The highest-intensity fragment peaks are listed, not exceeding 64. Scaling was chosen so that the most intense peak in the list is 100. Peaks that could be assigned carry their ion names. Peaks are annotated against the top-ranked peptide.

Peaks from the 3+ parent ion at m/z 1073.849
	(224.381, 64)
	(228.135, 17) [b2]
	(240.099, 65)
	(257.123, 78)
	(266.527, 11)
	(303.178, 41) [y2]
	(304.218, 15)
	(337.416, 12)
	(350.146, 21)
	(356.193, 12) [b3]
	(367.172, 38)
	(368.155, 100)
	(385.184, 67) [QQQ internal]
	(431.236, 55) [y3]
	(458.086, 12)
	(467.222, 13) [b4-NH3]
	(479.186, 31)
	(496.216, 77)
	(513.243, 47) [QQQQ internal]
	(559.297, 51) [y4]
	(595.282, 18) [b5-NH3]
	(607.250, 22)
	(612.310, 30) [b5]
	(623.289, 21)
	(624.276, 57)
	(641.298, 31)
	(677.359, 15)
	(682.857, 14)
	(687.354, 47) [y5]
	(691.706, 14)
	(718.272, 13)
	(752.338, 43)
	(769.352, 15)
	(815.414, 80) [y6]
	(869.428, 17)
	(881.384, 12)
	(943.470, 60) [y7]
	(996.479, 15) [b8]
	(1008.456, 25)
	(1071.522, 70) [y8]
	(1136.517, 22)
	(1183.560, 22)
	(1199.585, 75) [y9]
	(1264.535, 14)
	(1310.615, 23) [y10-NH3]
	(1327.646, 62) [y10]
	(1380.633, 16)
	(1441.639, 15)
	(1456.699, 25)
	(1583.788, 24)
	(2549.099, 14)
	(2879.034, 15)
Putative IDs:
- VQQQQQQQQQQQQQQQQQQQQQQQR: confident
Calculated monoisotopic mass: 3218.5274 Da
Matched intensity: 44%
Bonds covered: 13 of 24
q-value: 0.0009
Protein: SAGA complex/transcription factor TFIID complex subunit TAF12 (TAF12, Q03761)
Species: Saccharomyces cerevisiae
Precursor neutral mass: 3218.525 Da

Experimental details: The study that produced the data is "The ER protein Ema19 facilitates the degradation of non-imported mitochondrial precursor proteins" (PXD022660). The study covers Chlamydomonas reinhardtii and Saccharomyces cerevisiae. Sample details: material: cell lysate; medium: full medium with 2% glucose; extract: GFP-Trap co-immunoprecipitation, on-bead tryptic digest. Cleavage enzyme: trypsin. Acquisition was done on Q Exactive HF. These are deconvoluted peaks, so an ion of higher charge, the precursor included, can appear at its 1+ m/z.